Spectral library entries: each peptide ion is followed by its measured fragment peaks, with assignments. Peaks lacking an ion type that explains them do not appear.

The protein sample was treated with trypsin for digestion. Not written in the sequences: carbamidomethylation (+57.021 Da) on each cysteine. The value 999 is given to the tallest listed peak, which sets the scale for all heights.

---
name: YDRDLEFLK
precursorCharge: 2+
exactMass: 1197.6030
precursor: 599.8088
m_z: [84.08,86.10,101.11,102.05,120.08,129.10,130.09,136.08,147.11,233.16,242.19,260.20,261.16,407.26,533.20,550.22,663.31,792.35,911.42,939.42,1052.50]
ab: [799,999,35,37,659,573,602,200,903,81,30,216,22,96,27,129,38,738,187,590,250]
label: ["immonium K-NH3","immonium L/I","immonium K","immonium E","immonium F","y1-H2O","y1-NH3","immonium Y","y1","internal-FL-CO","y2-H2O","y2","internal-FL","y3","b4-NH3","b4","b5","b6","a7","b7","b8"]
Confidence in the match: very strong, 99%

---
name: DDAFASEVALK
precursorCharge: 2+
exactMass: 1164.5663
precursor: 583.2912
m_z: [84.04,84.08,86.10,88.04,102.06,120.08,129.10,130.09,147.11,159.08,191.12,203.07,219.11,231.06,260.20,274.10,302.10,331.23,387.19,430.30,646.38,717.42,864.48]
ab: [70,410,859,133,58,999,208,74,234,70,256,290,150,935,81,182,521,179,141,80,243,491,180]
label: ["immonium E-H2O","immonium K-NH3","immonium L/I","a1","immonium E","immonium F","y1-H2O","y1-NH3","y1","internal-AS","internal-AF-CO","a2","internal-AF","b2","y2","a3","b3","y3","internal-ASEV","y4","y6","y7","y8"]
Confidence in the match: very strong, 99%

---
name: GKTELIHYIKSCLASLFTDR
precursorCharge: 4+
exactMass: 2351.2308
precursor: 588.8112
m_z: [86.09,273.12,374.16,391.20,489.25,511.29,528.30,529.30,538.26,642.38,651.35,738.38,791.40,809.41,922.50,1055.60,1169.55,1410.75,1683.91,1710.86,2167.16]
ab: [139,92,70,74,40,38,35,73,824,56,233,999,47,365,47,70,79,57,56,41,115]
label: ["immonium L/I","y2-NH3","y3-NH3","y3","internal-IKSC","b5-H2O","b9^2","b5","y4","b6","y5","y6","y7-H2O","y7","y8","b9","y10","y12","b15-H2O","y14","y18"]
Confidence in the match: very strong, 99%

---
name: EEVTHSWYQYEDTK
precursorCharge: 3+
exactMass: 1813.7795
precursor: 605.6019
m_z: [129.10,130.09,136.08,147.11,159.09,225.10,230.15,231.10,239.11,241.08,248.16,259.09,265.12,275.10,292.13,293.11,326.15,338.18,345.18,363.19,408.14,441.20,474.22,492.23,512.22,578.26,637.29,655.29,665.29,683.31,765.34,766.33,783.35,851.38,946.42,1014.43,1132.49,1219.54]
ab: [130,52,999,115,73,49,85,76,111,79,426,46,16,47,60,24,57,16,16,154,25,18,54,124,49,101,23,330,155,16,60,280,100,139,59,75,19,53]
label: ["y1-H2O","y1-NH3","immonium Y","y1","immonium W","internal-HS","y2-H2O","a2","internal-TH","b2-H2O","y2","b2","internal-YE-CO","internal-YE-H2O","internal-YQ","internal-YE","internal-THS","internal-VTH","y3-H2O","y3","internal-YED","b4-H2O","y4-H2O","y4","internal-THSW","b5-H2O","y5-H2O","y5","b6-H2O","b6","y6-H2O","y6-NH3","y6","b7-H2O","y7","b8-H2O","y8","y9"]
Confidence in the match: very strong, 99%

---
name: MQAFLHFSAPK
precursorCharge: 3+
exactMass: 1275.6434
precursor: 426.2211
m_z: [104.05,110.07,120.08,129.10,130.09,147.11,191.12,219.11,226.16,244.17,260.11,402.23,549.30,686.36]
ab: [999,601,570,321,69,199,105,68,182,393,54,95,53,68]
label: ["immonium M","immonium H","immonium F","y1-H2O","y1-NH3","y1","internal-AF-CO","internal-AF","y2-H2O","y2","b2","y4","y5","y6"]
Confidence in the match: very strong, 99%